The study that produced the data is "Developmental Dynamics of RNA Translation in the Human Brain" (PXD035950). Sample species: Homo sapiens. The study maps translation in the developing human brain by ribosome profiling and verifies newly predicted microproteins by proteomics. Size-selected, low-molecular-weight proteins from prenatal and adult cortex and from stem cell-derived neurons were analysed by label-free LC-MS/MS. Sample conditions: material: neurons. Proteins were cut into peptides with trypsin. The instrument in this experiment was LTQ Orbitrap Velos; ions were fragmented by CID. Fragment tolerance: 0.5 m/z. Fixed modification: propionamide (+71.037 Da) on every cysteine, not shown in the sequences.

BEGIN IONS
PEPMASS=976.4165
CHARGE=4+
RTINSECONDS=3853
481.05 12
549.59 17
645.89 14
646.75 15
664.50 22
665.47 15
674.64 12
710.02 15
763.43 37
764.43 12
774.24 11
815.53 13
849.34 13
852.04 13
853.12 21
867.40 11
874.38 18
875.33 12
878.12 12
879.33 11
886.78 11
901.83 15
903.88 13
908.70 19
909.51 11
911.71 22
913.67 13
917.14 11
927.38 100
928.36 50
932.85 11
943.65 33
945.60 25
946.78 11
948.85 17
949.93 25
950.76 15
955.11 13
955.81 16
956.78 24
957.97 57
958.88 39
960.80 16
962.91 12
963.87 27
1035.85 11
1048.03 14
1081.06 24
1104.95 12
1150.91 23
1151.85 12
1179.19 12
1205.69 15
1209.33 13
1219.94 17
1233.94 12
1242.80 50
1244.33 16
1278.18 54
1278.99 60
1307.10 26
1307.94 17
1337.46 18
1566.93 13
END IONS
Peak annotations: 549.59 = y4, 664.50 = y5, 763.43 = y6, 674.64 = y12^2, 774.24 = y14^2, 917.14 = y18^2, 1150.91 = b20^2, 1179.19 = b21^2, 1278.99 = b23^2, 853.12 = b23^3, 1307.10 = b24^2, 764.43 = y6 13C
Best hit: KVDVDEYDEN[Deamidated]KFVDEEDGGDGQAGPDEGEVDSCLR
Certainty: about even, 40%
Other contenders: KVDVDEYDENKFVDEEDGGDGQAGPDEGEVDSCLR picked at isotope +1 (less likely, 30%)
Precursor neutral mass: 3901.637 Da